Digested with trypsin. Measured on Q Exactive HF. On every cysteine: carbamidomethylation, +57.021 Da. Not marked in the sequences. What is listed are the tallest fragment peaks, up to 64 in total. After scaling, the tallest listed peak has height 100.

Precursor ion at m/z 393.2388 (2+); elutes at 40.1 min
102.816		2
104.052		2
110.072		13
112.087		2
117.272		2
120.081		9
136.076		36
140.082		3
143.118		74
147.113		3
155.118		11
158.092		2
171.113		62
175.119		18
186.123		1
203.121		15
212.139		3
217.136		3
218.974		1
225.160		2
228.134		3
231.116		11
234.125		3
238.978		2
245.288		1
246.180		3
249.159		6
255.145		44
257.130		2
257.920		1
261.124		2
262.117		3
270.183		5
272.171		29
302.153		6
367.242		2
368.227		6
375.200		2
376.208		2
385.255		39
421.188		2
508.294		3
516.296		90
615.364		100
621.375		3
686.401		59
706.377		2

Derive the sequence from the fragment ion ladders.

Precursor m/z 393.2388 at 2+ works out to 784.463 Da neutral mass.

y series | from C-terminus | start H2O + H+ (19.018):
y1 175.119: +156.101 = R
y2 272.171: +97.052 = P
y3 385.255: +113.084 = L/I
y4 516.296: +131.041 = M
y5 615.364: +99.068 = V
y6 686.401: +71.037 = A
Whole peptide (MH+) minus the last y ion: 99.07 = V

b ladder, starting at 1.007 for a proton, read from the N-terminus:
b2 171.113: +170.106 = a gap (could be A + V, or G + L/I, in either order)
b3 270.183: +99.070 = V

The match is the peptide VAVMLPR. Its calculated mass is 784.463 Da. The masses do not tell L from I, so that choice is not read from the ladders.

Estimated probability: 0.99
Explained peaks: 104.05 M immonium; 112.09 R-NH3 immonium; 143.12 a2; 158.09 y1-NH3; 171.11 b2; 175.12 y1; 203.12 int VM-CO; 231.12 int VM; 255.15 y2-NH3; 270.18 b3; 272.17 y2; 302.15 int AVM; 367.24 y3-H2O; 368.23 y3-NH3; 385.26 y3; 516.30 y4; 615.36 y5; 686.40 y6